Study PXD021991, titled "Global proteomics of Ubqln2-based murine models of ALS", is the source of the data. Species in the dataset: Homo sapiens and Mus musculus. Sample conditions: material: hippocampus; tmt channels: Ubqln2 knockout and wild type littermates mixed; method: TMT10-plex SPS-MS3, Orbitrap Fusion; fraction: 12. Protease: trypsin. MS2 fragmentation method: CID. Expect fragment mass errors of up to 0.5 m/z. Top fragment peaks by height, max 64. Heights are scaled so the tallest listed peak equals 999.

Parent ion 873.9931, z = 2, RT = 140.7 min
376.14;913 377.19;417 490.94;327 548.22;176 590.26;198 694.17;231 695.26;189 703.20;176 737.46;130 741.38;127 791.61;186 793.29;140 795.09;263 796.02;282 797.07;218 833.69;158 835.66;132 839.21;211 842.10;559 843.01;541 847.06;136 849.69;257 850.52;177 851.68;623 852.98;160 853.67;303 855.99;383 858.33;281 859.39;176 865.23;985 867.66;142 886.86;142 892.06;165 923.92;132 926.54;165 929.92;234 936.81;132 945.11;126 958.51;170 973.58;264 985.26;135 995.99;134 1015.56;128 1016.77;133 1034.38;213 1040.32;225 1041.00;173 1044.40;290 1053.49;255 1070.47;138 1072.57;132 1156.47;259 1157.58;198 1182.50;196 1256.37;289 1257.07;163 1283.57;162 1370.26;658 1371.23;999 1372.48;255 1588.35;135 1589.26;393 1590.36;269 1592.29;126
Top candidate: [+229.1629]-FSTETTFLVDK[+229.1629] via the M+1 peak (confidence 0.55); else [+229.1629]-FSGPNNTPLVDK[+229.1629] (confidence 0.25); else something unlisted (confidence 0.20)
More than one sequence is compatible with the scan.
Neutral mass: 1745.972 Da (M+1 peak)
Annotation for the first candidate: 865.23 (precursor-NH3++), 376.14 (y1), 490.94 (y2), 795.09 (b5), 1156.47 (b8), 694.17 (b4), 1034.38 (y7-H2O), 1157.58 (b8 M+1), 590.26 (y3), 703.20 (y4)